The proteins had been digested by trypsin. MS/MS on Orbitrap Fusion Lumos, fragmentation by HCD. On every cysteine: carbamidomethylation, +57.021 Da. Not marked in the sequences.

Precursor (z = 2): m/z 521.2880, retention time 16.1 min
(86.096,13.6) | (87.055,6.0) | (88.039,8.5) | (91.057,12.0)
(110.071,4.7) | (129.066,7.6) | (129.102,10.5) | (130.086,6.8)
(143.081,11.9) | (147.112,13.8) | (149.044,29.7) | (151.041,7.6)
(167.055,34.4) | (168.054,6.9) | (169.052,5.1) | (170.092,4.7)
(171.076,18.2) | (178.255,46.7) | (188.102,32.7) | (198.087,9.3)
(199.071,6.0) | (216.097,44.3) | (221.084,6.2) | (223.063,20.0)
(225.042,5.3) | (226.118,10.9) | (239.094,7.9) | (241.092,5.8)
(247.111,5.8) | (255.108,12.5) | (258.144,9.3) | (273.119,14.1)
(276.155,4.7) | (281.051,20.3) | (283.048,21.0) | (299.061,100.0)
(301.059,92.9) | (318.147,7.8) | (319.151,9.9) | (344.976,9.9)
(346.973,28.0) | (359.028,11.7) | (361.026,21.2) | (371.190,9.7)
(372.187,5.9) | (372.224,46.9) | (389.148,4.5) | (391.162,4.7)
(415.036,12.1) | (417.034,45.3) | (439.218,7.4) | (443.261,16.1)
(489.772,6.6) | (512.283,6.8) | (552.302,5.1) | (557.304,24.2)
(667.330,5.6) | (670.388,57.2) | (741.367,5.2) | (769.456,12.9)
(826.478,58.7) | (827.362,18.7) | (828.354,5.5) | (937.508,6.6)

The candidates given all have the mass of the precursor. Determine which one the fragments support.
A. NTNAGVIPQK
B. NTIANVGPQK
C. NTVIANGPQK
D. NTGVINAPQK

Candidate D.

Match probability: 0.99
Peak assignments:
147.112,y1
372.224,y3
443.261,y4
557.304,y5
670.388,y6
769.456,y7
826.478,y8
216.097,b2
273.119,b3
372.187,b4
129.102,y1-H2O
130.086,y1-NH3
258.144,y2-NH3
198.087,b2-H2O
199.071,b2-NH3
255.108,b3-H2O
87.055,a1
188.102,a2
512.283,p-H2O++
86.096,immonium L/I